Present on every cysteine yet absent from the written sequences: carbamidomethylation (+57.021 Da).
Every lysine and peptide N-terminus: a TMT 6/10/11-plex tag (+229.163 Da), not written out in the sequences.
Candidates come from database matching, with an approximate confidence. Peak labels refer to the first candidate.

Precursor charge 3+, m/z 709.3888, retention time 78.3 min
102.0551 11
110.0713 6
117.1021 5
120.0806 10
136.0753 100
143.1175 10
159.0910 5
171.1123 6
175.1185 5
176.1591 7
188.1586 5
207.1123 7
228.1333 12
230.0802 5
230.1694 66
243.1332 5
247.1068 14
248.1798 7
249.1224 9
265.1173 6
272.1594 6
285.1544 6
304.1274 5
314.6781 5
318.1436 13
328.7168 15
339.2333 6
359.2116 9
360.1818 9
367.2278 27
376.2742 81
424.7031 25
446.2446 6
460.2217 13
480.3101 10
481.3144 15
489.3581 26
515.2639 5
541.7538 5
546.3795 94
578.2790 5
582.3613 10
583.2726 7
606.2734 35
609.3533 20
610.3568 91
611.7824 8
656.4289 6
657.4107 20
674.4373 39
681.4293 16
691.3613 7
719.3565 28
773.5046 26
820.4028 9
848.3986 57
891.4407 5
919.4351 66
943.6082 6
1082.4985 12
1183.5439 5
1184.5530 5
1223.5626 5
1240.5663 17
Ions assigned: y1+ (376.2742) | y2+ (489.3581) | y3+ (546.3795) | y4+ (674.4373) | y5+ (773.5046) | y7+ (943.6082) | b1+ (359.2116) | b2+ (446.2446) | b3+ (606.2734) | b4+ (719.3565) | b5+ (848.3986) | b6+ (919.4351) | b7+ (1082.4985) | b8+ (1183.5439) | b9+ (1240.5663) | y4-H2O+ (656.4289) | y4-NH3+ (657.4107) | a3+ (578.2790) | a4+ (691.3613) | a5+ (820.4028) | a6+ (891.4407) | internal GI-CO (143.1175) | internal GI (171.1123) | internal VQ (228.1333) | internal LE (243.1332) | internal YT-H2O (247.1068) | internal YT (265.1173) | internal TGI (272.1594) | internal VQG (285.1544) | immonium E (102.0551) | immonium Y (136.0753) | cleaved tag (230.1694) | b8+ 13C (1184.5530)
Top candidate: ESCLEAYTGIVQGLK
Confidence in the match: 0.99
Calculated mass: 2125.1495 Da; Precursor mass error: -2.3 ppm; Intensity explained: 68%; Backbone bonds with an ion: 14 of 14; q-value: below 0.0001; Source protein: Importin subunit beta-1 (Kpnb1, P70168); Stretches of unproven order: none

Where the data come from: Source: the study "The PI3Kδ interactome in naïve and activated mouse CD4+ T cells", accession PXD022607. The biological source of the sample is Mus musculus. Enzymatic digestion was performed using trypsin. These are HCD spectra acquired on Q Exactive Plus.